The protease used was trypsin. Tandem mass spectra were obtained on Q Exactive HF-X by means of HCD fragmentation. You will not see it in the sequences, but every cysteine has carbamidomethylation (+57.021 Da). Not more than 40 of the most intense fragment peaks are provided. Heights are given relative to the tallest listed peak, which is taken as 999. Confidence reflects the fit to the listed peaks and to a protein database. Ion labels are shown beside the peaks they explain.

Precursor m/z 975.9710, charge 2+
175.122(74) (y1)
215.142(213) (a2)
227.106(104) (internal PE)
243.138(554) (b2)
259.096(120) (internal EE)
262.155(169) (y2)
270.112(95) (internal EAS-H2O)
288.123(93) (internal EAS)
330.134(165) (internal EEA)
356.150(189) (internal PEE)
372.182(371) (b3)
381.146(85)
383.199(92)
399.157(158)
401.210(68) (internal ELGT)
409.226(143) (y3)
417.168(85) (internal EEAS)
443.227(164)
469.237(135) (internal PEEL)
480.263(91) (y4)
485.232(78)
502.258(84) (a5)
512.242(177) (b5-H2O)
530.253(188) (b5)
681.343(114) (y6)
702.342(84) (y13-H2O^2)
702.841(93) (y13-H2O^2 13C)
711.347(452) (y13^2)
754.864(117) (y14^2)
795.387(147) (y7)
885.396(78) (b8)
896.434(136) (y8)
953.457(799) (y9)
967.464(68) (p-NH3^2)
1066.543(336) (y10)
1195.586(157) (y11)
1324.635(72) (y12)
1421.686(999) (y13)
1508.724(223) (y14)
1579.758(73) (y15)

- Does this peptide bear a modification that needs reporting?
  No modification to report.

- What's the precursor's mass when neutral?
  1949.927 Da [(m/z − 1.00728) × 2].

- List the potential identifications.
  IEEASPEELGTNSNAFSR
Conf.: secure
Competing matches: none found

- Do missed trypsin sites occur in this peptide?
  None present.

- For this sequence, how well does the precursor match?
  The m/z calculates to 975.9556, so the error is +15.8 ppm.